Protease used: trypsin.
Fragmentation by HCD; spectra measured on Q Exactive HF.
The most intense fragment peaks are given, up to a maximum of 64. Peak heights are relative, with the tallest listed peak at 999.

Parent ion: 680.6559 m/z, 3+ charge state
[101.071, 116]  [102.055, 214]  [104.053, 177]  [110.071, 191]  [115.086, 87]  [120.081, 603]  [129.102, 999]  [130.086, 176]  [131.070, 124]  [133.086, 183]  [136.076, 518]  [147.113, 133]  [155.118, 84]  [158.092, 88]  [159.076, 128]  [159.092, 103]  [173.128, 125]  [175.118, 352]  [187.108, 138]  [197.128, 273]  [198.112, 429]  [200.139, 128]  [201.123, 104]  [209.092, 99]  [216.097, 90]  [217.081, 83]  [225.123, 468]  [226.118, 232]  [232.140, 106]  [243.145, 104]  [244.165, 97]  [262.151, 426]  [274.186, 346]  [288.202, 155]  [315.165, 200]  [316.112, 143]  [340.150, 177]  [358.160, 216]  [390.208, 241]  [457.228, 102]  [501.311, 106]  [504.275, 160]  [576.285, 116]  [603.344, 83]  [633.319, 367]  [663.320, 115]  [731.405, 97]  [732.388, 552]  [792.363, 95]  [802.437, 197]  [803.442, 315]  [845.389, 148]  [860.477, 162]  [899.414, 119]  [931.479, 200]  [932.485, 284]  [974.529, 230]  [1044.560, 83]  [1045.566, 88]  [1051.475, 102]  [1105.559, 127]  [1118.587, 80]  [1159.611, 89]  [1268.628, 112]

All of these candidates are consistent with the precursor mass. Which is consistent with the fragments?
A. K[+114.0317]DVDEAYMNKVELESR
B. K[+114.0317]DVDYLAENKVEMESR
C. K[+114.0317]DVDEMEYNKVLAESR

Candidate A. Matched b and y fragment ions: 13 for A, 6 for B and 6 for C.

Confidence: 0.90
Annotated peaks:
- 102.055: E immonium
- 104.053: M immonium
- 136.076: Y immonium
- 158.092: y1-17
- 175.118: y1
- 262.151: y2
- 316.112: internal DEA
- 340.150: b2-18
- 358.160: b2
- 457.228: b3
- 504.275: y4
- 633.319: y5
- 732.388: y6
- 792.363: y13^2
- 860.477: y7
- 899.414: y15^2
- 974.529: y8
- 1105.559: y9
- 1268.628: y10